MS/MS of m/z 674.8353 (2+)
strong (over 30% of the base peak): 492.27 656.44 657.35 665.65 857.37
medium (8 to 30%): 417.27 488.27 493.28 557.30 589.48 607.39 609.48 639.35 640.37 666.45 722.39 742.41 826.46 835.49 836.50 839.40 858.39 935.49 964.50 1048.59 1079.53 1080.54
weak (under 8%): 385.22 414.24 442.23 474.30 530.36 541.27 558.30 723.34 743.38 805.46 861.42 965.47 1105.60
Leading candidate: [Formyl]-IKDEIDDPFTK (85%)
Formula: C60H93N13O22
Precursor error: +0.2 ppm
Share of listed intensity explained: 55%
Taxon: Saccharomyces cerevisiae
Precursor neutral mass: 1347.656 Da
Order not shown by the fragments: I1-K2, P8-K11
Ion assignments: {"y4": 492.27, "y5": 607.39, "y6": 722.39, "y7": 835.49, "y8": 964.50, "y9": 1079.53, "b3": 385.22, "b6": 742.41, "b7": 857.37, "y4-H2O": 474.30, "b7-H2O": 839.40, "precursor-H2O++": 665.65, "y4 isotope": 493.28, "y6 isotope": 723.34, "b6 isotope": 743.38, "b7 isotope": 858.39, "y8 isotope": 965.47, "y9 isotope": 1080.54}

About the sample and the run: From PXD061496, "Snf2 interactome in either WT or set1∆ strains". Taxonomy: Saccharomyces cerevisiae. Recorded for this sample: material: Snf2-GFP affinity purification; extract: GFP nanobody pull-down, in-gel trypsin digest. Digest: trypsin. Instrument: Orbitrap Fusion. Fragment tolerance: 0.5 m/z.